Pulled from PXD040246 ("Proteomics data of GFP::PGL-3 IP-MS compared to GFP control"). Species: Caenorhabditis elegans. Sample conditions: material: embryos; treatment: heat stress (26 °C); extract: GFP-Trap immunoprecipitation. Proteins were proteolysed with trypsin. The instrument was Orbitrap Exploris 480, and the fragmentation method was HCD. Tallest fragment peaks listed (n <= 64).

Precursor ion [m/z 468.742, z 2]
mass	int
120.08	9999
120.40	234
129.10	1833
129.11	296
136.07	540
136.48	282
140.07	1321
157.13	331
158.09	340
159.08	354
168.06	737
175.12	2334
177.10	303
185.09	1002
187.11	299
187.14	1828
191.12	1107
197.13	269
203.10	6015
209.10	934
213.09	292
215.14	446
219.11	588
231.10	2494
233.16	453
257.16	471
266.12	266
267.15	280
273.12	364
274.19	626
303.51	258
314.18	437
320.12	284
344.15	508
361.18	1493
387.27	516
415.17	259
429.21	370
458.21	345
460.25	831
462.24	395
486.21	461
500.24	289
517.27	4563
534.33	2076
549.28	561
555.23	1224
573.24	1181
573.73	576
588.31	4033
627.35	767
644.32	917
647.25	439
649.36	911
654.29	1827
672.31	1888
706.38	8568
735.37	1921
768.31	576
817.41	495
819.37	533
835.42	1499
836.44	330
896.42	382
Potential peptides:
1. TEGDFLVR (0.99)
Elemental formula: C41H65N11O14
Monoisotopic mass: 935.4712 Da
Explained intensity: 47%
Bond coverage: 7 of 7
Protein: SHC-transforming protein homolog 1 (shc-1, Q9TYT3)
Residues: 227-234
Taxon: Caenorhabditis elegans
Stretches of unproven order: none
Peak identities:
  120.08 immonium F
  129.11 immonium R
  158.09 y1-NH3
  175.12 y1
  203.10 a2
  213.09 b2-H2O
  231.10 b2
  257.16 y2-NH3
  274.19 y2
  320.12 internal GDF
  387.27 y3
  534.33 y4
  649.36 y5
  706.38 y6
  817.41 y7-H2O
  835.42 y7